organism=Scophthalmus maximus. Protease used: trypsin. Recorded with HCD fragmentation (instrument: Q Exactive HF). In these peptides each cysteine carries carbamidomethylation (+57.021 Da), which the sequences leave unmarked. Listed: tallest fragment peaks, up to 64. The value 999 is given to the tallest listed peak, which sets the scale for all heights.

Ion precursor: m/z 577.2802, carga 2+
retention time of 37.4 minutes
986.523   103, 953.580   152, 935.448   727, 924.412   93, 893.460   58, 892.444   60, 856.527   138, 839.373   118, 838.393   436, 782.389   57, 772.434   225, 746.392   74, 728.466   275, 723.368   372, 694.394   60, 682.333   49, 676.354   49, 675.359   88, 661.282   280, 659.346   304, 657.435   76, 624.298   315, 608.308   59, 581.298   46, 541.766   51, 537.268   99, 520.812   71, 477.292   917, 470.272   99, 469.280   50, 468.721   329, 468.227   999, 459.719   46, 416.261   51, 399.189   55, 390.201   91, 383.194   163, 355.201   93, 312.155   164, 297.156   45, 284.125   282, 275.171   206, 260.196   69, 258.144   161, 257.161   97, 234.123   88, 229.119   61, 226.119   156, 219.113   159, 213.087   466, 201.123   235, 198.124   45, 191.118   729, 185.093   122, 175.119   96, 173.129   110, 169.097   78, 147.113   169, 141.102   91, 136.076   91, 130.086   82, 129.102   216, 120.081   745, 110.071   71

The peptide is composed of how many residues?
10 residues long.

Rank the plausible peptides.
- AFPDVSFDQK	very high

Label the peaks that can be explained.
120.081 (imm(F)); 129.102 (y1-H2O); 130.086 (y1-NH3); 147.113 (y1); 185.093 (internal PD-CO); 191.118 (a2); 213.087 (internal PD); 219.113 (b2); 257.161 (y2-H2O); 258.144 (y2-NH3); 275.171 (y2); 312.155 (internal PDV); 390.201 (y3); 399.189 (internal PDVS); 459.719 (y8-NH3++); 468.227 (y8++); 537.268 (y4); 541.766 (y9++); 624.298 (y5); 661.282 (internal PDVSFD); 723.368 (y6); 838.393 (y7); 935.448 (y8)

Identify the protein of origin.
Soluble scavenger receptor cysteine-rich domain-containing protein SSC5D (SMAX5B_008157, A0A2U9CTD0), residues 1232 to 1241; number of other genes with the same peptide: 2.

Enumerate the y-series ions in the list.
y1, y2, y3, y4, y5, y6, y7, y8 and y9.